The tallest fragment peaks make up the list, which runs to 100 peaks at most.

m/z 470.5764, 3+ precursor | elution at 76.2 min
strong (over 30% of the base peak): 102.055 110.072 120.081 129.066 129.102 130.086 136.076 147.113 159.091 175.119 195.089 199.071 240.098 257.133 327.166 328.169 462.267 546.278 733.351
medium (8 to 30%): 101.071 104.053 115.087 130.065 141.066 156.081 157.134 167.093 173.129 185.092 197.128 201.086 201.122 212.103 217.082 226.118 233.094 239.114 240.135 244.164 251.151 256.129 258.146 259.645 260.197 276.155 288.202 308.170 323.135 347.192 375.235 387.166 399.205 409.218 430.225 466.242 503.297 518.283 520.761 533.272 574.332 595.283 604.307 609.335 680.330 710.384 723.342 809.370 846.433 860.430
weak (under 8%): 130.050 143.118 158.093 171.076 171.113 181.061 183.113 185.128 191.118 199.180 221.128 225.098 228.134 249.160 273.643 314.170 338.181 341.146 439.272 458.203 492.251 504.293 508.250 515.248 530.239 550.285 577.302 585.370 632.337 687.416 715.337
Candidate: QQLGHIEAWAEK
Probability correct: 99%
Chemical formula: C63H96N18O19 | Theoretical neutral mass: 1408.7099 Da | Cleavages seen: 10 of 11 | Protein: Afadin (Afdn, Q9QZQ1) | Species: Mus musculus | Order not fixed by the main ion series: none
Explained peaks: y1 +K (147.113); y2 +E (276.155); y3 +A (347.192); y4 +W (533.272); y5 +A (604.307); y6 +E (733.351); y7 +I (846.433); y8++ +H (492.251); y9++ +G (520.761); y10++ +L (577.302); y1-H2O (129.102); y1-NH3 (130.086); y2-H2O (258.146); y6-H2O (715.337); b2-H2O (239.114); b2-NH3 (240.098); b4-H2O (409.218); b5-H2O (546.278); b5-H2O++ (273.643); b8-NH3 (860.430); b8-H2O++ (430.225); a1 (101.071); internal LGH (308.170); internal IEA (314.170); internal EAW (387.166); internal EAWA (458.203); immonium E (102.055); immonium H (110.072); immonium W (159.091)

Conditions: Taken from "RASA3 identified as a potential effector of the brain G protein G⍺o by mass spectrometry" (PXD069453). The analysed material came from Mus musculus. Sample conditions: material: whole brain lysate immunoprecipitate; treatment: control IgG IP; extract: gel plug in-gel tryptic digest. The proteins were cleaved with trypsin. Source instrument: Q Exactive Plus.